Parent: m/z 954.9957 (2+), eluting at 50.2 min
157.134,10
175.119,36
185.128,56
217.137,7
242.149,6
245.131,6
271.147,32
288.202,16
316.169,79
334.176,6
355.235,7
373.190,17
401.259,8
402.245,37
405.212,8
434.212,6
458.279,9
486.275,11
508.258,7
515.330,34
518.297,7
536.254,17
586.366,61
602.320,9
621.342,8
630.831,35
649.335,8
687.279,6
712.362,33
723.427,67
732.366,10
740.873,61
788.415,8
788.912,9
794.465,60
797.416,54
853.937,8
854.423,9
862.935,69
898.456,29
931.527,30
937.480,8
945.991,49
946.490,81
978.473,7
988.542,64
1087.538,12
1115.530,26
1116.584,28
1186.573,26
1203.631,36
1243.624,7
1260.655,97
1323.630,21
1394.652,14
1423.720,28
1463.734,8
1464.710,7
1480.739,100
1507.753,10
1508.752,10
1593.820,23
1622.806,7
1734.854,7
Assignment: IAMLGYGSQGHAHALNLR (near certain)
Mods: none
Molecular formula: C83H133N27O23S
Precursor error: -1.0 ppm
Share of listed intensity explained: 90%
Bonds covered: 16 of 17
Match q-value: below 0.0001
From protein: Ketol-acid reductoisomerase (NADP(+)) (ilvC, A1B2W3)
Protein's organism: Paracoccus denitrificans
Assigned peaks:
m/z 157.134: a2
m/z 175.119: y1
m/z 185.128: b2
m/z 217.137: int ML-CO
m/z 245.131: int ML
m/z 288.202: y2
m/z 316.169: b3
m/z 334.176: int LGY
m/z 373.190: int AMLG
m/z 402.245: y3
m/z 458.279: a5
m/z 486.275: b5
m/z 515.330: y4
m/z 586.366: y5
m/z 602.320: y11++
m/z 621.342: a6
m/z 630.831: y12++
m/z 649.335: b6
m/z 712.362: y13++
m/z 723.427: y6
m/z 732.366: y14-NH3++
m/z 740.873: y14++
m/z 788.415: y15-H2O++
m/z 788.912: y15-H2O++ isotope
m/z 794.465: y7
m/z 797.416: y15++
m/z 853.937: y16-H2O++
m/z 854.423: y16-NH3++
m/z 862.935: y16++
m/z 898.456: y17++
m/z 931.527: y8
m/z 945.991: precursor-H2O++
m/z 946.490: precursor-NH3++
m/z 978.473: b10
m/z 988.542: y9
m/z 1087.538: a11
m/z 1115.530: b11
m/z 1186.573: b12
m/z 1203.631: y11
m/z 1243.624: y12-NH3
m/z 1260.655: y12
m/z 1323.630: b13
m/z 1394.652: b14
m/z 1423.720: y13
m/z 1480.739: y14
m/z 1507.753: b15
m/z 1508.752: b15 isotope
m/z 1593.820: y15

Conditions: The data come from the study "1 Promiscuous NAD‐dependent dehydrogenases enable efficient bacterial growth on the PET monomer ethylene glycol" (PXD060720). Organism(s): Paracoccus denitrificans SD1. Recorded for this sample: material: cells. The digest was prepared with trypsin. The instrument in this experiment was Orbitrap Exploris 480; ions were fragmented by HCD.